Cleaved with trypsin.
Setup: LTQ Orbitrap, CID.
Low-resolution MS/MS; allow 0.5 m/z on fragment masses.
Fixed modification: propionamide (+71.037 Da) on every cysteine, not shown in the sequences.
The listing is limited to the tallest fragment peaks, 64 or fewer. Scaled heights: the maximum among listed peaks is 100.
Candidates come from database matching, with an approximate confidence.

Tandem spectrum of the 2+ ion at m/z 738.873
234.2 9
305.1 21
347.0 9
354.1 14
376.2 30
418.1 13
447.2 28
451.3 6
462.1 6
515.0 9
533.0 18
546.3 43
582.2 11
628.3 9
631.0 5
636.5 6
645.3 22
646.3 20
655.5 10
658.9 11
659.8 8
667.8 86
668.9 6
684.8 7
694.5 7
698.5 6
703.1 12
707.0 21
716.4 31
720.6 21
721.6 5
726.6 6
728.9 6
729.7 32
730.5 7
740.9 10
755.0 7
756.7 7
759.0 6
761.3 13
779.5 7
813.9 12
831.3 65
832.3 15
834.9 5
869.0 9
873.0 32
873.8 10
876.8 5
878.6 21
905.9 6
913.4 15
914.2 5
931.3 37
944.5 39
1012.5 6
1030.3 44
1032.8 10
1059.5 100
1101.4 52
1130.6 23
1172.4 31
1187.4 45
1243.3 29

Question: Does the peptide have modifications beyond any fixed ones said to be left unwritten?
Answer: Yes, the following: oxidation on M3.

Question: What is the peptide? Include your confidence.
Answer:
#1 AAM[Oxidation]GADLDAVVAAASK [confident]

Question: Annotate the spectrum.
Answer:
234.2 y2
305.1 y3
347.0 b4
376.2 y4
418.1 b5
447.2 y5
515.0 b6-H2O
533.0 b6
546.3 y6
628.3 y7-NH3 or b7-H2O
645.3 y7
658.9 y14-H2O++
667.8 y14++
716.4 y8
729.7 parent-H2O++
761.3 b8
831.3 y9
913.4 b10-H2O
914.2 b10-H2O isotope
931.3 b10
944.5 y10
1012.5 b11-H2O
1030.3 b11
1059.5 y11
1101.4 b12
1130.6 y12
1172.4 b13
1187.4 y13
1243.3 b14

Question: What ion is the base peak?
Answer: The m/z 1059.5 peak is y11, meaning the last 11 residues (DLDAVVAAASK), charge 1+.

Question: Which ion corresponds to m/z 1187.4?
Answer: Identity of m/z 1187.4: y13 - the last 13 residues (GADLDAVVAAASK), charge 1+.